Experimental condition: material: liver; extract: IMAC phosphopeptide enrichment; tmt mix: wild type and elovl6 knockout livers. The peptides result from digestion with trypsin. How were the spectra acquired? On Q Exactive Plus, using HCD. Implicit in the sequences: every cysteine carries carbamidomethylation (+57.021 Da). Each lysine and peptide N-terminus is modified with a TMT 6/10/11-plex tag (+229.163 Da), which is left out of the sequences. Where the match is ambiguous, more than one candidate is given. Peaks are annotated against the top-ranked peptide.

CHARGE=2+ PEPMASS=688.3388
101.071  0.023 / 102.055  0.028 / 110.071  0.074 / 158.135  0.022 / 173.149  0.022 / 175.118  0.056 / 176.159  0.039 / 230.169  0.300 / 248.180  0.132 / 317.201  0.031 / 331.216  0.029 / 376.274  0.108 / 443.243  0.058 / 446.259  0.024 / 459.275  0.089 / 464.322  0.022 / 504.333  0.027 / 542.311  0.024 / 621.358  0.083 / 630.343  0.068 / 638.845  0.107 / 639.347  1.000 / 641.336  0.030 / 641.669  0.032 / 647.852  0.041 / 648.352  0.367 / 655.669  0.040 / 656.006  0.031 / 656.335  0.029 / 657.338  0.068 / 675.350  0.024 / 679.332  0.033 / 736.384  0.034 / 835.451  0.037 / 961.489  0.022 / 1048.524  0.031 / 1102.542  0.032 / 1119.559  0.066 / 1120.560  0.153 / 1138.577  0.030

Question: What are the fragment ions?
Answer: 376.274 [y1] | 621.358 [y3] | 736.384 [y4] | 835.451 [y5] | 317.201 [b1] | 961.489 [y7-98] | 443.243 [b3-98] | 542.311 [b4-98] | 657.338 [b5-98] | 639.347 [precursor-98^2] | 679.332 [precursor-18^2] | 230.169 [whole tag]

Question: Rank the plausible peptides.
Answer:
1) SGS(ph)VDMNK: 95%

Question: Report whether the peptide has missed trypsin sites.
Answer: None were missed.